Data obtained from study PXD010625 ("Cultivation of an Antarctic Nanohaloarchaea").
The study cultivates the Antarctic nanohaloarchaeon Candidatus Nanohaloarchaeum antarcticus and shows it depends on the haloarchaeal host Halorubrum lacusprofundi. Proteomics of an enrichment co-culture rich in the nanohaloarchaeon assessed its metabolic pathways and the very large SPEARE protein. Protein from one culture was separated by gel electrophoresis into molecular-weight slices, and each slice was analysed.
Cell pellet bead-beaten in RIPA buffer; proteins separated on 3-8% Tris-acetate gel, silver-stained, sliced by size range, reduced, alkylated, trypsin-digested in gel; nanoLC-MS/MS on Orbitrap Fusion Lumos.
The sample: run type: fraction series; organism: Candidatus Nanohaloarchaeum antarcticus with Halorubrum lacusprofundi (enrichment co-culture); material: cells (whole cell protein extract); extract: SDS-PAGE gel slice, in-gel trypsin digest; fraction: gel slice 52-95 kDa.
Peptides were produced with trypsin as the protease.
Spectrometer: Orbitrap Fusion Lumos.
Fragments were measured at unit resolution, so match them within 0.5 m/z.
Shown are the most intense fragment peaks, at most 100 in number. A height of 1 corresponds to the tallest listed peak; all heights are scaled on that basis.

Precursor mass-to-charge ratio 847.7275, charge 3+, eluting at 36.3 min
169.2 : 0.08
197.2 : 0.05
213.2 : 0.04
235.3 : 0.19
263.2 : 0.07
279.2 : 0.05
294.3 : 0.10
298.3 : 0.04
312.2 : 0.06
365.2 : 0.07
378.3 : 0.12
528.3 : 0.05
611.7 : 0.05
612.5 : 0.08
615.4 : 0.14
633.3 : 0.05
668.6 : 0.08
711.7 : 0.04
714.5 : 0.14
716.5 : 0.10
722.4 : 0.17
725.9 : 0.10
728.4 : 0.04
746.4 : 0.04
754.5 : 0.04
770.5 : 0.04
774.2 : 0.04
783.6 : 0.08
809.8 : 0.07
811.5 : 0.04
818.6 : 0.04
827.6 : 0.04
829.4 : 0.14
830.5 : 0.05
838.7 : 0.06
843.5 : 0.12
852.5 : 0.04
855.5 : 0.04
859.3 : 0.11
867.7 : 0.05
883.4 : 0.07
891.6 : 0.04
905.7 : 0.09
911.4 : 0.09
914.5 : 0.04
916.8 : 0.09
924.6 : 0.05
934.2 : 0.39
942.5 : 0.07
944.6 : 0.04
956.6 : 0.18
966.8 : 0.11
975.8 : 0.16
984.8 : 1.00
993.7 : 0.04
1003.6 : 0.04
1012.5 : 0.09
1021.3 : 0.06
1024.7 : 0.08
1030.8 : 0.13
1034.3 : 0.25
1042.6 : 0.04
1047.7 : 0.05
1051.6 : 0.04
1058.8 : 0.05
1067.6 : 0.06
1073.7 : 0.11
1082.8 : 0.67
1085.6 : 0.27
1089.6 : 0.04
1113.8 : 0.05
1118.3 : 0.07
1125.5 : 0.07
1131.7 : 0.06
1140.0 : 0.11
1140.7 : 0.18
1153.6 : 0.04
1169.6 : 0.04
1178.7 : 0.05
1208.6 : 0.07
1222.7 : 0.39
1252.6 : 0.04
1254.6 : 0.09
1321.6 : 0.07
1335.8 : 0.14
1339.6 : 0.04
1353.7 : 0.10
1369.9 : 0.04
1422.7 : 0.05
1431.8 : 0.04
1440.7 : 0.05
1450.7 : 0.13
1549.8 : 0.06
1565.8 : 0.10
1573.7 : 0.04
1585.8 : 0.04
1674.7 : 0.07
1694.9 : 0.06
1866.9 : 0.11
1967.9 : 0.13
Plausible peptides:
- VYDPVTGDEDDIHELEVSYAFK (99%)
Explained intensity: 59%
Residues whose order the peaks leave open: V1-Y2, G7-D8, F21-K22
Labelled peaks: 235.3 = a2, 263.2 = b2, 294.3 = y2, 365.2 = y3, 378.3 = b3, 528.3 = y4, 615.4 = y5, 668.6 = y11^2+, 714.5 = y6, 722.4 = y19^3+, 725.9 = y12^2+, 783.6 = y13^2+, 829.4 = b8-H2O, 830.5 = b8-H2O isotope, 843.5 = y7, 905.7 = y15^2+ or b16-H2O^2+, 914.5 = b16^2+, 934.2 = y16^2+, 956.6 = y8, 984.8 = y17^2+, 1034.3 = y18^2+, 1067.6 = y9-H2O, 1073.7 = y19-H2O^2+, 1082.8 = y19^2+, 1085.6 = y9, 1140.0 = y20^2+, 1222.7 = y10, 1335.8 = y11, 1450.7 = y12, 1565.8 = y13, 1585.8 = b14, 1694.9 = y14, 1866.9 = y16, 1967.9 = y17